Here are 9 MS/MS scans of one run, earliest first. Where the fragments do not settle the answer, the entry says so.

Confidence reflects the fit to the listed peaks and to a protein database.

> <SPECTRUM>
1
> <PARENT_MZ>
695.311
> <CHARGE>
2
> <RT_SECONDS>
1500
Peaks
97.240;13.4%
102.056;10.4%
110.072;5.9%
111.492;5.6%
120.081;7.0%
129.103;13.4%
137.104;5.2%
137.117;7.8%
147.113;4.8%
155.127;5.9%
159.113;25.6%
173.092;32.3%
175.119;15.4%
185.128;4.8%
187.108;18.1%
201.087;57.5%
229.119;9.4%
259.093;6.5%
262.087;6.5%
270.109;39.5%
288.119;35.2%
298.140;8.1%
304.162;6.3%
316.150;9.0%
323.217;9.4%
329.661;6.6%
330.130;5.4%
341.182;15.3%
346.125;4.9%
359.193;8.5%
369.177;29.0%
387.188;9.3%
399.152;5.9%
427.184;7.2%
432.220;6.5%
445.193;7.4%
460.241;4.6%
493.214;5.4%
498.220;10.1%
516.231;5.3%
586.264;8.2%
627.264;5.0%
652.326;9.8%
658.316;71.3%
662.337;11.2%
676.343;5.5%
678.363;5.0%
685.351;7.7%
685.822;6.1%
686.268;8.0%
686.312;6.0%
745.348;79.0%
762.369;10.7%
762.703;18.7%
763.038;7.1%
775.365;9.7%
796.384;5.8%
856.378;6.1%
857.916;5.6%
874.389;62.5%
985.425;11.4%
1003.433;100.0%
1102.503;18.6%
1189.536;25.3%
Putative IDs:
- AESVEESPEQQ[Deamidated]R	probable, 95%
- AESVEESPEQ[Deamidated]QR	outside chance, 5%
From protein: Complex I assembly factor Egm, mitochondrial (Egm, Q5U117); Residues: 50-61; Order not fixed by the main ion series: A1-E2, P8-E9
Ions assigned for the first candidate:
102.06 imm E
159.11 SV-CO internal
173.09 a2
175.12 y1
187.11 SV internal
201.09 b2
229.12 VE internal
259.09 EE internal
270.11 b3-H2O
288.12 b3
298.14 ESV-H2O internal
304.16 y2
316.15 ESV internal
346.13 EES internal
359.19 a4
369.18 b4-H2O
387.19 b4
432.22 y3
445.19 ESVE internal
493.21 y8-H2O^2
498.22 b5-H2O
516.23 b5
586.26 y10-H2O^2
627.26 b6-H2O
658.32 y5
686.31 prec-H2O^2
745.35 y6
856.38 y7-H2O
874.39 y7
985.43 y8-H2O
1003.43 y8
1102.50 y9
1189.54 y10

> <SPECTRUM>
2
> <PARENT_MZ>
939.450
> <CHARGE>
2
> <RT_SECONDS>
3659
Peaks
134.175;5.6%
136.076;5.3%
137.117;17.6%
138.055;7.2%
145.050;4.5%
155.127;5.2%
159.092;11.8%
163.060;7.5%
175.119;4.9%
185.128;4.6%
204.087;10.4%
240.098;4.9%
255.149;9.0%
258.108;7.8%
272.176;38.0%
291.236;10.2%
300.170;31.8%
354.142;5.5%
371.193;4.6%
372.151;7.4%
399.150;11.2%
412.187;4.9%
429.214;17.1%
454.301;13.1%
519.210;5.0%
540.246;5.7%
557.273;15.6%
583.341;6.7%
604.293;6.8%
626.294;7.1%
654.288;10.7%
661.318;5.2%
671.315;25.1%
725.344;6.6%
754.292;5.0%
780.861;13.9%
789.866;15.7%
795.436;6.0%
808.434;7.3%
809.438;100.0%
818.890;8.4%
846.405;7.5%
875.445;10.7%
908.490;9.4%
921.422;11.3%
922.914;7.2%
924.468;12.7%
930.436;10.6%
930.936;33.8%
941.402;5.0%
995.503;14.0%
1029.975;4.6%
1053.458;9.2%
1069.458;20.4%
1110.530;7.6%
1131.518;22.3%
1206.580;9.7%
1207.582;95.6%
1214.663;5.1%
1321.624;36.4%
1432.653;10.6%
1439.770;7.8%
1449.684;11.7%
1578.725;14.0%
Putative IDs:
- WLEQNPDADPEEYK[Label:13C(6)15N(2)]K[Label:13C(6)15N(2)]	secure, 99%
From protein: Endoplasmic reticulum chaperone BiP (Hsc70-3, P29844); Residues: 604-618; Order not fixed by the main ion series: P10-E11
Ions assigned:
136.08 imm Y
137.12 y1-H2O
155.13 y1
159.09 imm W
240.10 EQ-H2O internal
258.11 EQ internal
272.18 a2
291.24 y2
300.17 b2
354.14 EQN-H2O internal
371.19 LEQ internal
372.15 EQN internal
399.15 PDAD internal
429.21 b3
454.30 y3
519.21 PEEY internal
540.25 b4-NH3
557.27 b4
583.34 y4
604.29 y10^2
654.29 b5-NH3
661.32 y11^2
671.32 b5
725.34 y12^2
780.86 y13-H2O^2
789.87 y13^2
809.44 y6
846.41 y14^2
924.47 y7
930.44 prec-H2O^2
930.94 prec-NH3^2
995.50 y8
1069.46 b9
1110.53 y9
1207.58 y10
1321.62 y11
1432.65 y12-NH3
1449.68 y12
1578.73 y13

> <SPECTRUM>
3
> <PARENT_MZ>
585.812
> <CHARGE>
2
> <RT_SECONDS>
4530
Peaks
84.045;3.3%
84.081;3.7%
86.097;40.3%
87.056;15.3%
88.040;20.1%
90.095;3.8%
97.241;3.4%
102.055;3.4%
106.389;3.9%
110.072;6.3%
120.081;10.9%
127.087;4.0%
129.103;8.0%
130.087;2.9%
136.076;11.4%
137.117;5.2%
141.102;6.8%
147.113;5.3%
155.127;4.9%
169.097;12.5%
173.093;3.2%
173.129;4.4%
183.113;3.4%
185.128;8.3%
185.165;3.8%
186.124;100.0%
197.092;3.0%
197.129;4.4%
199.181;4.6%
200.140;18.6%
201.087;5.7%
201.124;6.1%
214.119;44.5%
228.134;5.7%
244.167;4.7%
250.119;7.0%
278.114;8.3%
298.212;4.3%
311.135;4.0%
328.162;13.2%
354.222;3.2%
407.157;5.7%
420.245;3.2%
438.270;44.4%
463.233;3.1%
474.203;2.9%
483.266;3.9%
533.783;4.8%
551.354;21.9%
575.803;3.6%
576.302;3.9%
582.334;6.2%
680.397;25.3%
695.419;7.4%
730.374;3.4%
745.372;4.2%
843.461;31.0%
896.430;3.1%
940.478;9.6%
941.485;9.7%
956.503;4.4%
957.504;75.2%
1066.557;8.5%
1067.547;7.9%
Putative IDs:
- NVNYEIPGVR[Label:13C(6)15N(4)]	secure, 99%
From protein: CDK5RAP3 protein homolog (CG30291, Q95SK3); Residues: 120-129; Order not fixed by the main ion series: N1-V2, P7-V9
Ions assigned:
84.05 imm E-H2O
86.10 imm L/I
87.06 a1
102.06 imm E
136.08 imm Y
185.13 y1
186.12 a2
197.09 b2-NH3
214.12 b2
250.12 NY-CO internal
278.11 NY internal
311.14 b3-NH3
328.16 b3
407.16 NYE internal
438.27 y4
474.20 b4-NH3
551.35 y5
680.40 y6
843.46 y7
940.48 y8-NH3
941.49 y8-NH3+i
957.50 y8

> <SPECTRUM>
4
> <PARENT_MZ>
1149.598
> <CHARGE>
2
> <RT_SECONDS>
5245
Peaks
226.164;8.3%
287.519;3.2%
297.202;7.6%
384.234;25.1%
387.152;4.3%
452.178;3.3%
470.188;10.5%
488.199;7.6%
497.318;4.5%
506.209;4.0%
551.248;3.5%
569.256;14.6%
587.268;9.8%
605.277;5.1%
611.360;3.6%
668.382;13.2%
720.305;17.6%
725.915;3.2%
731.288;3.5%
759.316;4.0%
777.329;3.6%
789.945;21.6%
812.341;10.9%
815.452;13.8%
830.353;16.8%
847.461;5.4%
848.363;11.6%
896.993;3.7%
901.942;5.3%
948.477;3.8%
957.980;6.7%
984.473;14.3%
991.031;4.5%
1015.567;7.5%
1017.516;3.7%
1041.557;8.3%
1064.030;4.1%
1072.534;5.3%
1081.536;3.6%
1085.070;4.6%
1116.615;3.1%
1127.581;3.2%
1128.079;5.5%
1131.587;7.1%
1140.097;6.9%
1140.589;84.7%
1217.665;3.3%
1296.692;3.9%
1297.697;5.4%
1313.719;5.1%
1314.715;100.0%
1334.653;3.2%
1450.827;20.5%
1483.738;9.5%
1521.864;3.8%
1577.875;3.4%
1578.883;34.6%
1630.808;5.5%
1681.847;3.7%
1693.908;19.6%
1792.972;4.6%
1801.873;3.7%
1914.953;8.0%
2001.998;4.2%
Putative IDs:
- ESTSTVDGAK[Label:13C(6)15N(2)]PTTSIFGNISAAK[Label:13C(6)15N(2)]	secure, 99%
From protein: Nuclear pore complex protein Nup50 (Nup50, Q7K0D8); Residues: 149-171; Order not fixed by the main ion series: S4-T5, S14-I15
Ions assigned:
226.16 y2
297.20 y3
384.23 y4
387.15 b4-H2O
488.20 b5-H2O
497.32 y5
506.21 b5
587.27 b6-H2O
605.28 b6
611.36 y6
668.38 y7
720.31 b7
725.92 y14^2
759.32 b8-H2O
777.33 b8
789.95 y16^2
815.45 y8
830.35 b9-H2O
847.46 y17^2
848.36 b9
896.99 y18^2
957.98 b19^2
984.47 b10
991.03 y20^2
1015.57 y10
1041.56 y21^2
1064.03 b22-NH3^2
1072.53 b22^2
1081.54 b11
1085.07 y22^2
1116.62 y11
1140.59 prec-H2O^2
1217.67 y12
1297.70 y13-NH3
1314.72 y13
1450.83 y14
1483.74 b15
1521.86 y15
1578.88 y16
1630.81 b16
1693.91 y17
1792.97 y18
1801.87 b18
1914.95 b19
2002.00 b20

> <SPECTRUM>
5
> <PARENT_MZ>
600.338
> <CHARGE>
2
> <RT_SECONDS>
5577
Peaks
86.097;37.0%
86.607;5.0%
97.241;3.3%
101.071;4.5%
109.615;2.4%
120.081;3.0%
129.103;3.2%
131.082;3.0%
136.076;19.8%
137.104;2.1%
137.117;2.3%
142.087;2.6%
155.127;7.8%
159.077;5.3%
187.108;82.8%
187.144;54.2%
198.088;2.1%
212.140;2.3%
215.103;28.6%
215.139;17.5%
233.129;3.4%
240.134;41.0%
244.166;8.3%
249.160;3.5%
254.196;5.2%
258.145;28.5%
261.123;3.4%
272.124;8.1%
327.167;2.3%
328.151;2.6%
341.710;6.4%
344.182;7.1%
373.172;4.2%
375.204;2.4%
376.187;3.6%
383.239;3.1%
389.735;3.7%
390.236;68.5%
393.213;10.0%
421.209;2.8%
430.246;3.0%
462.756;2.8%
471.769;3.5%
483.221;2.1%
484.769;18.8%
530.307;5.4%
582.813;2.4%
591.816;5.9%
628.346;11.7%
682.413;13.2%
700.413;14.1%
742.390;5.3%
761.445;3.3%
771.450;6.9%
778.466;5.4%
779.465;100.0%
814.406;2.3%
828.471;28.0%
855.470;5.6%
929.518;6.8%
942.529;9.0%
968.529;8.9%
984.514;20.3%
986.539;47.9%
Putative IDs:
- GSLYPPLSSIR[Label:13C(6)15N(4)]	outside chance, 30%
Ions assigned:
86.10 imm L/I
136.08 imm Y
233.13 YP-CO internal
240.13 b3-H2O
258.15 b3
261.12 YP internal
341.71 y6^2
390.24 y7^2
393.21 a4
421.21 b4
471.77 y8^2
682.41 y6
779.47 y7
942.53 y8

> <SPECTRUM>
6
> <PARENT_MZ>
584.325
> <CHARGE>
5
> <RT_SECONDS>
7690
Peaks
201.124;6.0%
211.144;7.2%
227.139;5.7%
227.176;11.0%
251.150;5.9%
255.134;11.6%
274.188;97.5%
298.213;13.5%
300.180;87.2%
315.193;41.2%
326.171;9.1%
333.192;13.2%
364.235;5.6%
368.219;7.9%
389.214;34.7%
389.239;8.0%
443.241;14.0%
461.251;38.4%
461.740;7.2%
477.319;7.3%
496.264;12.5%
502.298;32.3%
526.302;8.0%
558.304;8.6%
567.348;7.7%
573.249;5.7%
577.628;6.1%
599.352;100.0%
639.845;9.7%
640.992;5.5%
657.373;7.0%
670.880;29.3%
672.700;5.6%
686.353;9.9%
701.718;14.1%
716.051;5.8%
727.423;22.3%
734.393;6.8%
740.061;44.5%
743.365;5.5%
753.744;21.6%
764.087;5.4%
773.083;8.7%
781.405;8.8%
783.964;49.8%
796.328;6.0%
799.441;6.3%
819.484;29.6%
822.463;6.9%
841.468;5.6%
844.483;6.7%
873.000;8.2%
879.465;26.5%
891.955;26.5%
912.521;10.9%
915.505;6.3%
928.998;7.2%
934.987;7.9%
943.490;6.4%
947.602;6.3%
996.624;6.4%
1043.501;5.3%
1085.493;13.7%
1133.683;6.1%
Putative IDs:
- GFKQPVLLLHPLGGWTKDDDVPLDVR as its M+2 isotope	secure, 99%
Order not fixed by the main ion series: G1-K3, P11-T16, V25-R26
Ions assigned:
211.14 PL internal
227.18 LL internal
251.15 LH internal
274.19 y2
300.18 y5^2
326.17 PLD internal
333.19 b3
364.24 LLH internal
389.21 y3
443.24 b4-H2O
461.25 b4
477.32 LLLH internal
502.30 y4
558.30 b5
567.35 b10^2
599.35 y5
657.37 b6
701.72 b19^3
716.05 y19^3
740.06 b20^3
753.74 y20^3
773.08 b21^3
873.00 b16^2
891.96 y16^2
996.62 b9
1043.50 y9
1133.68 b10

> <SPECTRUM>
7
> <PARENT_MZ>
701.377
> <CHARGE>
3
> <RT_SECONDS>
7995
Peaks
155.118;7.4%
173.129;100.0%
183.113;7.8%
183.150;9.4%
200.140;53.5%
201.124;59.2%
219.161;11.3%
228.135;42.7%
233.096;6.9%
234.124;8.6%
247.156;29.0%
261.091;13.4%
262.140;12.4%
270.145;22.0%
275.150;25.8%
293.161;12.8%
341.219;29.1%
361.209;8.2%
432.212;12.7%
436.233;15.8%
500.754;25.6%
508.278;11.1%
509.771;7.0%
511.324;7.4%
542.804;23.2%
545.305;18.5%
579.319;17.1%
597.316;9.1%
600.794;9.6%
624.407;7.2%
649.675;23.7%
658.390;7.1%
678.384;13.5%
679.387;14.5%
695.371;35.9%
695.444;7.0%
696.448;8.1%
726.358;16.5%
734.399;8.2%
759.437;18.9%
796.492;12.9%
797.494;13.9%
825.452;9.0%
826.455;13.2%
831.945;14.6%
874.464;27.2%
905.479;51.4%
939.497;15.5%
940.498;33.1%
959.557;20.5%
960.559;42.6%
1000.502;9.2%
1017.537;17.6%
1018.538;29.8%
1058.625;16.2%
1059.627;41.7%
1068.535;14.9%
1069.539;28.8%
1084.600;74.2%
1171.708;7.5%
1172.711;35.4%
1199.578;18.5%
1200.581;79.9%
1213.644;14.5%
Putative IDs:
- [Acetyl]-LHFAQLHEPIDTLAEAVR	outside chance, 25%
Ions assigned:
275.15 b2-H2O
293.16 b2
436.23 b7-H2O^2
500.75 b8-H2O^2
542.80 y10^2
545.31 y5
649.68 y17^3
658.39 y6
695.37 prec-H2O^3
734.40 b6-H2O
759.44 y7
831.95 y15^2
874.46 y8
905.48 y16^2
1000.50 b8-H2O
1084.60 y10
1213.64 y11

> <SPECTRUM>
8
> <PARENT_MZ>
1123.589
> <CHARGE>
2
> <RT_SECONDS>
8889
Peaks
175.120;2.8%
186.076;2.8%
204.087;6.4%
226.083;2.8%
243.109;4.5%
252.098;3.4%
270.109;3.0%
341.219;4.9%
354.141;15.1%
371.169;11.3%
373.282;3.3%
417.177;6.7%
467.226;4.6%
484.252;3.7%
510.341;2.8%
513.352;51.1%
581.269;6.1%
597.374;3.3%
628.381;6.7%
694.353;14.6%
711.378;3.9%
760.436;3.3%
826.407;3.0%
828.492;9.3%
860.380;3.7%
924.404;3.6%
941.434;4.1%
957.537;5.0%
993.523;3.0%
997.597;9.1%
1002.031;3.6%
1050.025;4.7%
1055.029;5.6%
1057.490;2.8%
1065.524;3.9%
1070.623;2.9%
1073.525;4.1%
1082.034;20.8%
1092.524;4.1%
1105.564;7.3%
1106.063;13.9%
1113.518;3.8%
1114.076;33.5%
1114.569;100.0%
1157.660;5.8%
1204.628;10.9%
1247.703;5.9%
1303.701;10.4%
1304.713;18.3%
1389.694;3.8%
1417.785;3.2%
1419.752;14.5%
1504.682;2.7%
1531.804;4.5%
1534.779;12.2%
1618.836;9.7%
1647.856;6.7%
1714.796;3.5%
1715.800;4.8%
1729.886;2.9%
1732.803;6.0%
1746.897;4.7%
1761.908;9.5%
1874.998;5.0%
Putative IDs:
- QNQLNLDDFSLESLDPLRK as its M+1 isotope	probable, 90%
From protein: PTB domain-containing adapter protein ced-6 (ced-6, Q7JUY7); Residues: 499-517; Order not fixed by the main ion series: Q1-N2, P16-R18
Ions assigned:
226.08 b2-NH3
243.11 b2
341.22 LNL internal
354.14 b3-NH3
371.17 b3
467.23 b4-NH3
484.25 b4
513.35 y4
581.27 b5-NH3
628.38 y5
694.35 b6-NH3
711.38 b6
826.41 b7
828.49 y7
924.40 b8-NH3
941.43 b8
957.54 y8
993.52 y17-NH3^2
1002.03 y17^2
1050.03 b18^2
1070.62 y9
1114.08 prec-H2O^2
1114.57 prec-NH3^2
1157.66 y10
1304.71 y11
1419.75 y12
1504.68 b13
1534.78 y13
1647.86 y14
1714.80 b15-H2O
1715.80 b15-H2O+i
1732.80 b15
1761.91 y15
1875.00 y16

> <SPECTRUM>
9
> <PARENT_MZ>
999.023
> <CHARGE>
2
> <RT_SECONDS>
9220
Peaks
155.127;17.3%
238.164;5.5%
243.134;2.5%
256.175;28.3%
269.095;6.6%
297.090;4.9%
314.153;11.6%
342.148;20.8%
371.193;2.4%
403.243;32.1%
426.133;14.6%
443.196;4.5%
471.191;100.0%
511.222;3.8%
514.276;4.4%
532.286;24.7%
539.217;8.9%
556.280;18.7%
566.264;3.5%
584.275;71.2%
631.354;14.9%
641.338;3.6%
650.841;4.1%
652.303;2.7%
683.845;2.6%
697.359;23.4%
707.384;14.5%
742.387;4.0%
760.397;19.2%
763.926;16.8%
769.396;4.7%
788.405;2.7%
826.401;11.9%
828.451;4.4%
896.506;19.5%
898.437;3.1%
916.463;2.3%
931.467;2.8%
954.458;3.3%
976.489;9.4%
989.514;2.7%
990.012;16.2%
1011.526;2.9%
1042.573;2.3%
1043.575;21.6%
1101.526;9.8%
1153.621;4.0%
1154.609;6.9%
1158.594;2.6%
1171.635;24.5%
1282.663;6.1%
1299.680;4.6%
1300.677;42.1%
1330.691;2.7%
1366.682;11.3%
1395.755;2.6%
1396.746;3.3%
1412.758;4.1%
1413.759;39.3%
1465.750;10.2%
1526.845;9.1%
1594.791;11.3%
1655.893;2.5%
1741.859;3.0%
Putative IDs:
- C[Nethylmaleimide]LEILEQFK[Label:13C(6)15N(2)]EVEFTK[Label:13C(6)15N(2)]	secure, 99%
From protein: JIL-1 anchoring and stabilizing protein, isoform A (Jasper, Q9VAA9); Residues: 344-358; Order not fixed by the main ion series: C1-L2
Ions assigned:
155.13 y1
238.16 y2-H2O
243.13 LE internal
256.18 y2
314.15 a2
342.15 b2
371.19 LEQ internal
403.24 y3
443.20 a3
471.19 b3
514.28 y4-H2O
532.29 y4
556.28 a4
566.26 b4-H2O
584.28 b4
631.35 y5
650.84 y10^2
683.85 b10^2
697.36 b5
707.38 y11^2
742.39 y6-H2O
760.40 y6
763.93 y12^2
826.40 b6
828.45 y13^2
896.51 y7
954.46 b7
990.01 prec-H2O^2
1043.58 y8
1101.53 b8
1153.62 y9-H2O
1154.61 y9-NH3
1171.64 y9
1282.66 y10-H2O
1300.68 y10
1366.68 b10
1395.76 y11-H2O
1396.75 y11-NH3
1413.76 y11
1465.75 b11
1526.85 y12
1594.79 b12
1655.89 y13
1741.86 b13

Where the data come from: Source organism: Drosophila melanogaster. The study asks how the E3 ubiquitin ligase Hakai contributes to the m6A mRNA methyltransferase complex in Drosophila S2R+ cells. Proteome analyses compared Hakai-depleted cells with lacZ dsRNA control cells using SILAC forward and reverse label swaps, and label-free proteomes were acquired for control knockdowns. The digesting enzyme was trypsin. The measurements used Q Exactive Plus as the mass spectrometer and HCD for fragmentation.